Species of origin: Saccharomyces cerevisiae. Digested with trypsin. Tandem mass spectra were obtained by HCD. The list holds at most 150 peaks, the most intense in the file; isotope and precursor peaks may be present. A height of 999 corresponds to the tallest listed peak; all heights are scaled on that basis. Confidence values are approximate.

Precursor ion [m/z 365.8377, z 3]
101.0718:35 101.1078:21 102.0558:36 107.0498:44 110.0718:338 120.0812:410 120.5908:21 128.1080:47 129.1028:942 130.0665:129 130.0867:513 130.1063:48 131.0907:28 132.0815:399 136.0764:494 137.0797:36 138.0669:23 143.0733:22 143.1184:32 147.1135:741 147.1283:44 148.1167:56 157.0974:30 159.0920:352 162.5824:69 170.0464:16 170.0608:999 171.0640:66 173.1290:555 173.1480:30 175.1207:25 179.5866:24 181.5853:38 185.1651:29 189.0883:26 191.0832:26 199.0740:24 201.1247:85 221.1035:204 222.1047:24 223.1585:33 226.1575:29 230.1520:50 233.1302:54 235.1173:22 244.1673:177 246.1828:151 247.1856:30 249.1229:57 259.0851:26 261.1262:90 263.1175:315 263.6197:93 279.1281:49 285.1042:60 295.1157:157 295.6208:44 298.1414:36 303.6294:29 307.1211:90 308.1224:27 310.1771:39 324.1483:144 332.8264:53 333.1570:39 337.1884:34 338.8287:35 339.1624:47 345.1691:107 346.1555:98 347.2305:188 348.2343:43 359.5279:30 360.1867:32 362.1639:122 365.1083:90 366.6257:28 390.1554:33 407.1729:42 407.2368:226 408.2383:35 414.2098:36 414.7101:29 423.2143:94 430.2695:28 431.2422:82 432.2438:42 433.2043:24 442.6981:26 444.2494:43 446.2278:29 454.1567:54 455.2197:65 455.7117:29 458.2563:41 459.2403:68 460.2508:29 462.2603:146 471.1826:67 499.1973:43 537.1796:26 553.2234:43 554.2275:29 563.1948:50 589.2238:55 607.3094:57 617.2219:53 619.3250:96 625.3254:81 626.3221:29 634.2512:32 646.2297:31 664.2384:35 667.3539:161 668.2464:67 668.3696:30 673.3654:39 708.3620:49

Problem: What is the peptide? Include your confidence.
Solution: WHM(+15.99)YDTVK (confidence 99%)

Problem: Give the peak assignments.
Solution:
101.1078 → K immonium
110.0718 → H immonium
129.1028 → y1-H2O
130.0867 → y1-NH3
130.1063 → y1-H2O isotope
131.0907 → y1-NH3 isotope
136.0764 → Y immonium
137.0797 → Y immonium isotope
147.1135 → y1
148.1167 → y1 isotope
159.0920 → W immonium
246.1828 → y2
247.1856 → y2 isotope
324.1483 → b2
347.2305 → y3
348.2343 → y3 isotope
423.2143 → y7-CH4SO++
444.2494 → y4-H2O
455.2197 → y7++
462.2603 → y4
471.1826 → b3
563.1948 → int HM(+15.99)YD
607.3094 → y5-H2O
625.3254 → y5
634.2512 → b4
708.3620 → y6-CH4SO